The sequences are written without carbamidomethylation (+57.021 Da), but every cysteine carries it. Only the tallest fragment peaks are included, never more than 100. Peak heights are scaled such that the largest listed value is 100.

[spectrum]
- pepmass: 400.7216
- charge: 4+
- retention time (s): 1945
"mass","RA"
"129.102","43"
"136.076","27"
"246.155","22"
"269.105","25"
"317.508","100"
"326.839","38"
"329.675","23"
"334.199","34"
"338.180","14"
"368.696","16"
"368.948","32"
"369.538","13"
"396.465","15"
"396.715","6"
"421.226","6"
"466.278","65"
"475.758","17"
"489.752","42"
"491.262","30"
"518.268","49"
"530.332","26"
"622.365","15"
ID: CRLTGRPHGVYRK, fair; else CRITGRPHGVYRK, speculative
Leucine and isoleucine cannot be told apart here.
Interpreted peaks for the leading candidate: y1-H2O 129.102, Imm-Y 136.076, b8+++ 326.839, precursor-NH3++++ 396.465, precursor-NH3++++ 13C 396.715, b7++ 421.226, y3 466.278, b8++ 489.752, b9++ 518.268, y5 622.365

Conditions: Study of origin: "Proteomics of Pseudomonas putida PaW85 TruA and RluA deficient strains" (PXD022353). Derived from Pseudomonas putida KT2440. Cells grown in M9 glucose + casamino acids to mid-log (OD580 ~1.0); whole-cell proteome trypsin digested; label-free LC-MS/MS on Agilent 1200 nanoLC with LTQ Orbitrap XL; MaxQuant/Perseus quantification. The sample: strain: PaW85 (KT2440 isogenic); material: whole cells; genotype: wild type; medium: M9 glucose + casamino acids; time: mid-log phase. Protease used: trypsin. Spectra from LTQ Orbitrap XL.